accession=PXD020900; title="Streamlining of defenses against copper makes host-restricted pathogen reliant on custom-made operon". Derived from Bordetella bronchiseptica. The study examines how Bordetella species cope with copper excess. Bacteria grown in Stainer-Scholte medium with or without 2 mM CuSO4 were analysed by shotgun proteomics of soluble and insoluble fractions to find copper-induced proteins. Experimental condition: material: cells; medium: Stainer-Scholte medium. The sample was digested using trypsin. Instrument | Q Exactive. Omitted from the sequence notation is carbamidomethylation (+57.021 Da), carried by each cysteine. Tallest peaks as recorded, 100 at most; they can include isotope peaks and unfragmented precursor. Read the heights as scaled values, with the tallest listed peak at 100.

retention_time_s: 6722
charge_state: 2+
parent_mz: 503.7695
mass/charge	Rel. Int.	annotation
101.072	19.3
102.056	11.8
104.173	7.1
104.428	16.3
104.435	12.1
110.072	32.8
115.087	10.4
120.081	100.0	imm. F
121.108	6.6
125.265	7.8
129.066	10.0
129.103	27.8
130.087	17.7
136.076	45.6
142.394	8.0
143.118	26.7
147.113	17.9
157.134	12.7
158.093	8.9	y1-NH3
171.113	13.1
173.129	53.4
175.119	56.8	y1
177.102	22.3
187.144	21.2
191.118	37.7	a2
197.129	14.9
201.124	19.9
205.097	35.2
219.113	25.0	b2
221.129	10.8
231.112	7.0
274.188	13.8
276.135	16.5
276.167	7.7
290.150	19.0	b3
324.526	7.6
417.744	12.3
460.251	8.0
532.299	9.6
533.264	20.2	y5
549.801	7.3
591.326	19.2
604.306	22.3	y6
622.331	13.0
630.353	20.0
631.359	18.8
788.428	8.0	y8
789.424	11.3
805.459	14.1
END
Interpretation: AFALAVSGDR
Conf.: 99%
Calculated mass: 1005.5243 Da; Share of listed intensity explained: 31%; Bond coverage: 5 of 9; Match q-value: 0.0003; Protein: DnaA regulatory inactivator Hda (hda, A0ABR4RAI5); Protein positions: 124-133; Organism: Bordetella bronchiseptica